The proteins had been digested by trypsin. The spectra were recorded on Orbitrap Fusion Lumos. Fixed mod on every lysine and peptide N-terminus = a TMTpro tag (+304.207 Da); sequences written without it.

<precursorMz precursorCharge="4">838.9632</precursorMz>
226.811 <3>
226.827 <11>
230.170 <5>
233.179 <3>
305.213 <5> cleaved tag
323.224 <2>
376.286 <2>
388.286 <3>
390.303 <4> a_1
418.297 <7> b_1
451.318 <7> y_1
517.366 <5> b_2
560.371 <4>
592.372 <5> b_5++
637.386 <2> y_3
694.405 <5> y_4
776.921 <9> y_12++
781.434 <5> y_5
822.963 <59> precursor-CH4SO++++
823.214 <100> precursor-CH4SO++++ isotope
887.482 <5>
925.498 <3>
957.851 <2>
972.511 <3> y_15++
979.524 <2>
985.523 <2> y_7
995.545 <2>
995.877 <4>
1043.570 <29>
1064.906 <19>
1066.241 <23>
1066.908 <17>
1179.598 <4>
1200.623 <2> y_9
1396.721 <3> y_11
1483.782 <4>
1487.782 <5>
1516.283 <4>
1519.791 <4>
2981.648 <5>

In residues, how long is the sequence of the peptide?
Residues: 22.

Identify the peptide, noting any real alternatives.
LVSM[Oxidation]KPEYLDRPVNTGFSGGEK 99%

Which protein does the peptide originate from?
Iron-regulated ABC transporter ATPase subunit SufC (sufC, Q6MRA5), residues 136 to 157.

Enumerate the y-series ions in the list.
y1, y3, y4, y5, y7, y9, y11, y12 and y15.

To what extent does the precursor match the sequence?
Calc. m/z 838.9652, error -2.4 ppm.